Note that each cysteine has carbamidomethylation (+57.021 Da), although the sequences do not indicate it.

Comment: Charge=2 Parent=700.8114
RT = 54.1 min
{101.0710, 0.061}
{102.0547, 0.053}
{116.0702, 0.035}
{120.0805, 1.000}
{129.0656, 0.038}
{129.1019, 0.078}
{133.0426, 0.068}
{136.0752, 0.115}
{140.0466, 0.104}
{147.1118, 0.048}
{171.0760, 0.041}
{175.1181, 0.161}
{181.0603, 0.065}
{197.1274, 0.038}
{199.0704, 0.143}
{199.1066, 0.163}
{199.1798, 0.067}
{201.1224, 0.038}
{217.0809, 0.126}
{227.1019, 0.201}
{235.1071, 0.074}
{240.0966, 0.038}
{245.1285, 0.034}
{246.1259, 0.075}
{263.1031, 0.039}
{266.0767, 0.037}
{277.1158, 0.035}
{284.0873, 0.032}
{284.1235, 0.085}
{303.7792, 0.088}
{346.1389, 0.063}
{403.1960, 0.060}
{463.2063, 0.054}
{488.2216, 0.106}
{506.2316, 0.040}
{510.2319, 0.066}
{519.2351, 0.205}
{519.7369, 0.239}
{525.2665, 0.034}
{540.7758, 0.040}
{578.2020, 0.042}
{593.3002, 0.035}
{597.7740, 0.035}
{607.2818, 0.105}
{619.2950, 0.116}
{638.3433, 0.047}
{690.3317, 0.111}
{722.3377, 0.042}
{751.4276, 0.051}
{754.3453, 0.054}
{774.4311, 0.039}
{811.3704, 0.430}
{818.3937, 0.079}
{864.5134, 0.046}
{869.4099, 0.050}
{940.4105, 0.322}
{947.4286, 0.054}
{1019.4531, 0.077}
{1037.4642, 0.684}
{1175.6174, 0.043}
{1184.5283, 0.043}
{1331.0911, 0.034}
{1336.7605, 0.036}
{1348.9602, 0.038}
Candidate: ESFPEGFTW(+15.99)ER [75%]
Measured neutral mass: 1399.608 Da
Explained peaks: 175.12 is y1 | 506.23 is y3 | 607.28 is y4 | 754.35 is y5 | 811.37 is y6 | 940.41 is y7 | 1037.46 is y8 | 519.24 is y8(2+) | 1184.53 is y9 | 217.08 is b2 | 488.22 is y3-H2O | 1019.45 is y8-H2O | 510.23 is y8-H2O(2+) | 199.07 is b2-H2O | 346.14 is b3-H2O | 102.05 is a1 | 199.11 is PE-CO internal | 227.10 is PE internal | 235.11 is SF internal | 245.13 is FP internal | 284.12 is PEG internal | 120.08 is imm. F | 519.74 is y8(2+) iso1

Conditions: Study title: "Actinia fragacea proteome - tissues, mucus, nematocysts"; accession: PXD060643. The sample analysed here came from Actinia fragacea. Experimental condition: extract: SDT buffer protein extract, trypsin digest. The enzyme used for digestion was trypsin. Note that the data were acquired on Q Exactive HF with HCD fragmentation.